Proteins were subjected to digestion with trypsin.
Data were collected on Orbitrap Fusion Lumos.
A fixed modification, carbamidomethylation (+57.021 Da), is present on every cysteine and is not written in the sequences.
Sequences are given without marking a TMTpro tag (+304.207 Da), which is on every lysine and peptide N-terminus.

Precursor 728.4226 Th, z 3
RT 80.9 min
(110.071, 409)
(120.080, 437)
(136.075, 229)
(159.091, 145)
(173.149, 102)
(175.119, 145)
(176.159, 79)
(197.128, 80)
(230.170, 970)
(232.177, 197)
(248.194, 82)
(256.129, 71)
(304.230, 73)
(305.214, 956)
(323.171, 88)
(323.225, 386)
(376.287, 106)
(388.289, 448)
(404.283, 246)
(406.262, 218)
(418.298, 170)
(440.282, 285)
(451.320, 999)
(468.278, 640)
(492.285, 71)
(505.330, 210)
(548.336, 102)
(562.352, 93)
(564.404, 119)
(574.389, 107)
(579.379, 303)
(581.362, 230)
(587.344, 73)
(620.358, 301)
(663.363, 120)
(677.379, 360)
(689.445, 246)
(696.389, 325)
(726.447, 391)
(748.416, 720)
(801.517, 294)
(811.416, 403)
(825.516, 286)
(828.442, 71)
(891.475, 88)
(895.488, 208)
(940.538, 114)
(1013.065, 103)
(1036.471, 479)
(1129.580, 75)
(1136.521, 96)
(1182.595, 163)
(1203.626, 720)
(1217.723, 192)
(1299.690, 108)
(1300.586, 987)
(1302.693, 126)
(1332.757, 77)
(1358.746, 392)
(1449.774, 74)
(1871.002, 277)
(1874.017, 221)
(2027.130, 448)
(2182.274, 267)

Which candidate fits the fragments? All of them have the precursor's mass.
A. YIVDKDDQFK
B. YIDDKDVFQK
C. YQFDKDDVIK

B, that is, YIDDKDVFQK. Matched ions (b and y): 4 for A, 10 for B and 3 for C.

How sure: near certain
Peak identities: immonium F (120.080); immonium Y (136.075); tag ion (305.214); a1 (440.282); y1 (451.320); b1 (468.278); y2-NH3 (562.352); y2 (579.379); b2 (581.362); int DDK (663.363); b3 (696.389); y3 (726.447); b4 (811.416); y4 (825.516); y5 (940.538); b6 (1358.746)